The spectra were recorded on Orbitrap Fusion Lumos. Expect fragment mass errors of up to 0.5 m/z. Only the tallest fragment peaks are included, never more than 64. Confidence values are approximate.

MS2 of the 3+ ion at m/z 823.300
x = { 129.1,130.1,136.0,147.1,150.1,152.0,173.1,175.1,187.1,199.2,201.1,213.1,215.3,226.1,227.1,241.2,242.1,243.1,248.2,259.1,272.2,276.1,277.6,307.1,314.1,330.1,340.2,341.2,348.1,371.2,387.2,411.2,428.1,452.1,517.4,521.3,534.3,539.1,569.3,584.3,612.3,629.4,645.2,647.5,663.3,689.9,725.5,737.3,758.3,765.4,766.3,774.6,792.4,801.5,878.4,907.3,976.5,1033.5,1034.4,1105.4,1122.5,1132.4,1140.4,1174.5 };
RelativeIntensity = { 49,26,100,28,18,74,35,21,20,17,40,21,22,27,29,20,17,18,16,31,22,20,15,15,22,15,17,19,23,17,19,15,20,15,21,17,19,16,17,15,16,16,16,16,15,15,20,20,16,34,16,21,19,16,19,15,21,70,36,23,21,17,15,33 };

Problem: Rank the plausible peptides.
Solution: ES[Phospho]DDKPEIEDVGS[Phospho]DEEEEEK 0.99

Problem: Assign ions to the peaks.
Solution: 1033.5 -> y(9)-H3PO4, 129.1 -> y(1)-H2O, 1034.4 -> y(9)-H3PO4 isotope, 147.1 -> y(1), 1105.4 -> b(9)-H2O, 314.1 -> b(3)-H3PO4, 976.5 -> y(8)-H3PO4 or b(8)-H2O, 276.1 -> y(2), 534.3 -> y(4), 387.2 -> y(3)-H2O, 792.4 -> y(6), 199.2 -> b(2)-H3PO4, 645.2 -> y(5)-H2O, 1140.4 -> b(10)-H3PO4, 907.3 -> y(7), 663.3 -> y(5)

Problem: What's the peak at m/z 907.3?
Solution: The peak at m/z 907.3 comes from y(7), that is, the last 7 residues (DEEEEEK), charge 1+.

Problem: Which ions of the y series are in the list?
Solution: y1, y2, y4, y5, y6 and y7.

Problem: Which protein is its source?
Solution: Heat shock protein HSP 90-alpha (Hsp90aa1, P07901), residues 251 to 270.